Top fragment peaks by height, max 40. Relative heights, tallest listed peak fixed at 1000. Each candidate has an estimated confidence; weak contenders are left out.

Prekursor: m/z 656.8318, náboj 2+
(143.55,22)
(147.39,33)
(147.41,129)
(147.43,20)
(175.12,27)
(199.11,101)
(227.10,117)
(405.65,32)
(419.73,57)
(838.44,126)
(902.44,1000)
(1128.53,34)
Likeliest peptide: IAPEPPM[+15.9949]SAIDR - probable, 90%
PTMs: oxidation on M7
Calculated monoisotopic mass: 1311.6493 Da
Share of listed intensity explained: 83%
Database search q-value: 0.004
Organism: Trichoplusia ni
Order not fixed by the main ion series: I1-A2, P3-E4, P5-D11
Ion assignments:
y1: 175.12
int(PE-CO): 199.11
int(PE): 227.10
y8-CH4SO: 838.44
y8: 902.44
y10: 1128.53

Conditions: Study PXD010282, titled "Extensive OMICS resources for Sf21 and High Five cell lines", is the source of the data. Organisms in this study: Spodoptera frugiperda and Trichoplusia ni. Recorded for this sample: strain: High Five; material: cells; extract: tryptic peptides, high pH reversed-phase prefractionated; method: MaxQuant Andromeda peak list, HCD FTMS. Digestion of the proteins employed trypsin. The peak lists were processed by MaxQuant, which moves fragments of known charge to their 1+ m/z.